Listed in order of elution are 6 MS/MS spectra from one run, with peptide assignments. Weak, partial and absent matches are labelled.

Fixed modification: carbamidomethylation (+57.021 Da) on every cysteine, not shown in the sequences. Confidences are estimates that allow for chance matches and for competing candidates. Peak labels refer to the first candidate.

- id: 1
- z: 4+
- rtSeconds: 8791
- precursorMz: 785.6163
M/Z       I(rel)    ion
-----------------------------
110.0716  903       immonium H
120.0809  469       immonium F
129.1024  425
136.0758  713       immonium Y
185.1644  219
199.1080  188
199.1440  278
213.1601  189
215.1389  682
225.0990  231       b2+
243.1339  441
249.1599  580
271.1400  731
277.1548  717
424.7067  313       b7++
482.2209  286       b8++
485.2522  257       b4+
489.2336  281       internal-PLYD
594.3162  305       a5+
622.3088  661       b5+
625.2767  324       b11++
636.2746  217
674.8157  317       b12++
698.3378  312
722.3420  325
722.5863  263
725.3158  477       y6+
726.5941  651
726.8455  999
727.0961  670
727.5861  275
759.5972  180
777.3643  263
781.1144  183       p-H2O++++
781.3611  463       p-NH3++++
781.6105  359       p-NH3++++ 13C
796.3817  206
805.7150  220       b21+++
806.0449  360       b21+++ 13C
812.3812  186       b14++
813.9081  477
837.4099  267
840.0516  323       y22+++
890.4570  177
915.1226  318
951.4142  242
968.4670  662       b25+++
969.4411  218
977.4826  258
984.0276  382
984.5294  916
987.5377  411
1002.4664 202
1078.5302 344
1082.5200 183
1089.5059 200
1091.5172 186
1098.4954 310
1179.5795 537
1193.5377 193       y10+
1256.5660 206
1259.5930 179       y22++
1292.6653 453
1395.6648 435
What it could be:
* HSLFHPEDTGQVFQVSHSFPHPLYDMS: 90%
Chemical formula: C143H199N37O42S | Mass error: +2.1 ppm

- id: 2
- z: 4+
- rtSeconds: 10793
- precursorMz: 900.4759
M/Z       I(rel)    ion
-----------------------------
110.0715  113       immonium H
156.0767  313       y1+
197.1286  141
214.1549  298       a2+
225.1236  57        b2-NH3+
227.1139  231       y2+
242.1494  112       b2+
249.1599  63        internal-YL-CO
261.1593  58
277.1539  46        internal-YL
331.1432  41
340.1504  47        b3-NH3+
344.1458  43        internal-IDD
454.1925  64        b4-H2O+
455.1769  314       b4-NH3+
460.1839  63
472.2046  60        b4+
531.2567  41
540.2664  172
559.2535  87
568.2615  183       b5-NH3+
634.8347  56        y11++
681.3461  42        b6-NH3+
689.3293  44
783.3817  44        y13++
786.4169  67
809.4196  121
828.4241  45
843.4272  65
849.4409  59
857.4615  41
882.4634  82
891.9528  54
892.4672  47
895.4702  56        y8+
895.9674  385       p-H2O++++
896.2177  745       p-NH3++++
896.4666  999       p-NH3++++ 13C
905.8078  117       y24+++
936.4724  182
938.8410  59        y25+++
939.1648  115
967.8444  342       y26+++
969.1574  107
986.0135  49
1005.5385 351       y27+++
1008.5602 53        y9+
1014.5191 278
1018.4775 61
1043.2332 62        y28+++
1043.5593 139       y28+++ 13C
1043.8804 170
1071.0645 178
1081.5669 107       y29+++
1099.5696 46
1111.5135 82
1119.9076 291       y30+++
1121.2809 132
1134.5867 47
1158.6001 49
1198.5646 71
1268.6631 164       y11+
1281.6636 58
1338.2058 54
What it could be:
* QIDDILSVASVRPAVLQVECHPYLAQNELIAH: 90%
Chemical formula: C159H256N44O49S | Mass error: +3.6 ppm

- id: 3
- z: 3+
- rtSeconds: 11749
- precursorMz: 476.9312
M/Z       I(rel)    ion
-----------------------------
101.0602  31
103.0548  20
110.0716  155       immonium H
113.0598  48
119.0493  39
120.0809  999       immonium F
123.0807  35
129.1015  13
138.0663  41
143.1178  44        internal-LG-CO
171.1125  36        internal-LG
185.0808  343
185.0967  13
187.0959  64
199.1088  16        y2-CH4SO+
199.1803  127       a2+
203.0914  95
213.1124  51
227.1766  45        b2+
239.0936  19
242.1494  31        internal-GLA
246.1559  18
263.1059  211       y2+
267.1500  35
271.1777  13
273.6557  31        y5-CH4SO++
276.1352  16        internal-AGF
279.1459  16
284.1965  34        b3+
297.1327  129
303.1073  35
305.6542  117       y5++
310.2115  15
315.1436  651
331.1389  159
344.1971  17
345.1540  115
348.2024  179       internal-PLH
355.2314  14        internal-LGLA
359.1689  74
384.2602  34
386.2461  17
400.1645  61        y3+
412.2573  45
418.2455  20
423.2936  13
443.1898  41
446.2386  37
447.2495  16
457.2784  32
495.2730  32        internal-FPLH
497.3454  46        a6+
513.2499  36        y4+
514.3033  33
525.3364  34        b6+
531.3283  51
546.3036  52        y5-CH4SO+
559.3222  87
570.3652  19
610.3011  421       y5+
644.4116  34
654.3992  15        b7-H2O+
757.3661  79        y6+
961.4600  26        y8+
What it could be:
* LLGLAGFFPLHPM[+15.9949]: 99%
Chemical formula: C70H105N15O15S | Mass error: +5.8 ppm

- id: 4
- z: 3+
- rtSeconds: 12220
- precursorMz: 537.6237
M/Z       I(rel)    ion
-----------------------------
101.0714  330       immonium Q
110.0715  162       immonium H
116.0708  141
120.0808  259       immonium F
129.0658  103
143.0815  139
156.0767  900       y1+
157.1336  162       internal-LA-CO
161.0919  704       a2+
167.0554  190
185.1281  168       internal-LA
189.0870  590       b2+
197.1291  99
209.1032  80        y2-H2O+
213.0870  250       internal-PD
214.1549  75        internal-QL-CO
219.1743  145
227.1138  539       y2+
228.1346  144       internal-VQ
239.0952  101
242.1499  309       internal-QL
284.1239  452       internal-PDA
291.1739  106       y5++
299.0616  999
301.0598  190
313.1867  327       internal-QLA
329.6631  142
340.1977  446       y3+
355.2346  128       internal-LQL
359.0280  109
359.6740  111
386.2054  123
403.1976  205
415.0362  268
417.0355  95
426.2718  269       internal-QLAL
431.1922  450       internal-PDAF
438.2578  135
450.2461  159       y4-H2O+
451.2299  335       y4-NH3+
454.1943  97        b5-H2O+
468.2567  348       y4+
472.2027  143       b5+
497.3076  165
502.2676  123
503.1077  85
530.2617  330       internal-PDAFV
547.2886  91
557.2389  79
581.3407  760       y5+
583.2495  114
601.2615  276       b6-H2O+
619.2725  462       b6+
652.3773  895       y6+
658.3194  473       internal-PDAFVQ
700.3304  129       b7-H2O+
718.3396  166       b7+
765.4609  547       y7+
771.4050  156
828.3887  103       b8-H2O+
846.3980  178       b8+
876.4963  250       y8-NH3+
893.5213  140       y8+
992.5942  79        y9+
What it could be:
* TSPDAFVQLALQLAH: 80%
* TSPDAFVQIALQLAH: 20%

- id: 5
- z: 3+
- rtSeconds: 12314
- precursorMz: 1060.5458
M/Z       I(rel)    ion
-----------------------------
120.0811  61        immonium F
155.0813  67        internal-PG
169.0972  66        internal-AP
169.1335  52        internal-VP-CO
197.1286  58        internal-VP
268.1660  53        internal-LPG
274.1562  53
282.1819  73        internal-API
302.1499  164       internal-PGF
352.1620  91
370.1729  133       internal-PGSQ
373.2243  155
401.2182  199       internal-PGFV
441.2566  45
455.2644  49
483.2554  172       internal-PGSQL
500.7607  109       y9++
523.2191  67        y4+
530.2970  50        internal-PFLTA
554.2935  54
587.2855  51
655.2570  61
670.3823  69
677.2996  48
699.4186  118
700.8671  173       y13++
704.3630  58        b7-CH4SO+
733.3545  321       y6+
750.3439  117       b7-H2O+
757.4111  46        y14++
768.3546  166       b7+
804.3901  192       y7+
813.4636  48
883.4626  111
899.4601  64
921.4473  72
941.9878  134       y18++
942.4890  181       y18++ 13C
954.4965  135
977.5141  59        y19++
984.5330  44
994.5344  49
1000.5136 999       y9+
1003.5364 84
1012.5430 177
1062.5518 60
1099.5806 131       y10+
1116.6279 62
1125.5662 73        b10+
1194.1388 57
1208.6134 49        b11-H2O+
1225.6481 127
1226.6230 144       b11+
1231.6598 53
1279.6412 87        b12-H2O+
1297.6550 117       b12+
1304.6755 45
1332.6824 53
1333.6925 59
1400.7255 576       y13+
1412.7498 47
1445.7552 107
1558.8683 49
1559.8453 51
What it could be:
* LSGM[+15.9949]YSLPFLTAPGSQLPGFVPVAPICTDK: 90%
Chemical formula: C146H227N33O42S2 | Mass error: +2.3 ppm

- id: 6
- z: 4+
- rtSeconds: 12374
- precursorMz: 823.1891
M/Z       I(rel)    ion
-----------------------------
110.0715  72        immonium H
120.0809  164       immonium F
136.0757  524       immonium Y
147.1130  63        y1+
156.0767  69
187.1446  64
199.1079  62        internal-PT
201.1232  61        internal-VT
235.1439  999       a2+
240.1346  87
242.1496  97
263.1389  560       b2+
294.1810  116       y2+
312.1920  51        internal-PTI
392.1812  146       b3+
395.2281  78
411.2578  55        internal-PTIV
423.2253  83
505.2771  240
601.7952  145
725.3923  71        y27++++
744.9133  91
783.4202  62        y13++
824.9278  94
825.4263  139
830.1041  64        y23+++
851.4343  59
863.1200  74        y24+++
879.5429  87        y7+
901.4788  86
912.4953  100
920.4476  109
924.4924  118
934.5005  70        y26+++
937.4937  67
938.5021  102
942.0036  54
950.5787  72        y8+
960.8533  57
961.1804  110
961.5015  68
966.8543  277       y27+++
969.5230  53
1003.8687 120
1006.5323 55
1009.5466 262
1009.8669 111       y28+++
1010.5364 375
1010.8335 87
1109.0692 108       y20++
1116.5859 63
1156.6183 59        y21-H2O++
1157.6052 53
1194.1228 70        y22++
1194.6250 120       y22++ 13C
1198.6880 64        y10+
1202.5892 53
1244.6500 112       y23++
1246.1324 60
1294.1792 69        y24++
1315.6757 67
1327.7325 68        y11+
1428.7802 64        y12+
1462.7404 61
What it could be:
* YVEPTIVTGLGHDASIAHTETFAPILYVFK: 99%
Chemical formula: C155H233N35O44 | Mass error: +6.1 ppm

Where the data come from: The sample comes from Homo sapiens. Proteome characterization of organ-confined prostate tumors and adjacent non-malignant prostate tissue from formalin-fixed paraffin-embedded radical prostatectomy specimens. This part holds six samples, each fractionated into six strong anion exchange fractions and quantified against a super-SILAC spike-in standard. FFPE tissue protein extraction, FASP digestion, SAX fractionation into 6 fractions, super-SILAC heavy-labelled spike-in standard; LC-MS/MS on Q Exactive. Recorded for this sample: material: prostate tissue, FFPE radical prostatectomy; extract: whole cell protein extract, FASP digest; method: super-SILAC spike-in, SAX fractionation, Q Exactive. Fragmentation method: HCD.